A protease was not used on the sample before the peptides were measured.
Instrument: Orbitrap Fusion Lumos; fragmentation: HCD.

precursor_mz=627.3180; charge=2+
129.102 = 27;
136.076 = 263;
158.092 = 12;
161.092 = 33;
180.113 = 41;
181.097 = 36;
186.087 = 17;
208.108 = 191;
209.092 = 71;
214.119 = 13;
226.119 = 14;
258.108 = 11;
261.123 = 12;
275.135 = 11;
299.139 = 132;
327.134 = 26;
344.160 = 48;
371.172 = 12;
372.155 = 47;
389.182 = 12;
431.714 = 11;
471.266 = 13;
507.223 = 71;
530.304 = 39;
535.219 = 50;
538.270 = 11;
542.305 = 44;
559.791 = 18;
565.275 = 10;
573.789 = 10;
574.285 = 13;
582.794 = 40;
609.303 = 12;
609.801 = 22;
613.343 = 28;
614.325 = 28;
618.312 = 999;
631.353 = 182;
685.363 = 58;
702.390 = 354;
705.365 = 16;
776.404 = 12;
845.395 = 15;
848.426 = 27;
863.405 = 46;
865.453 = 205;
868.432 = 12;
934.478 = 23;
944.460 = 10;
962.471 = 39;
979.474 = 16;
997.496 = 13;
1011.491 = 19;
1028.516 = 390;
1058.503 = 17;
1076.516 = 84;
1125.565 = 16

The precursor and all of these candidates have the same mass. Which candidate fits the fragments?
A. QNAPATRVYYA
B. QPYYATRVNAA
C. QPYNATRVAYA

QPYYATRVNAA, option B. The b and y ion matches total 2 for A, 11 for B and 6 for C.

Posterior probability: 0.99
Peaks accounted for: 136.076: Y immonium, 158.092: NA-CO internal, 161.092: y2, 186.087: NA internal, 208.108: b2-H2O, 209.092: b2-NH3, 214.119: VN internal, 226.119: b2, 258.108: y3-NH3, 261.123: PY internal, 275.135: y3, 299.139: YY-CO internal, 327.134: YY internal, 371.172: b3-H2O, 372.155: b3-NH3, 389.182: b3, 431.714: b7-H2O(2+), 471.266: TRVN internal, 530.304: y5, 535.219: b4-NH3, 538.270: b9-H2O(2+), 573.789: b10-H2O(2+), 574.285: b10-NH3(2+), 582.794: b10(2+), 613.343: y6-H2O, 614.325: y6-NH3, 618.312: prec-H2O(2+), 631.353: y6, 685.363: y7-NH3, 702.390: y7, 848.426: y8-NH3, 863.405: b7-NH3, 865.453: y8, 962.471: b8-NH3, 1011.491: y9-NH3, 1028.516: y9, 1076.516: b9-NH3, 1125.565: y10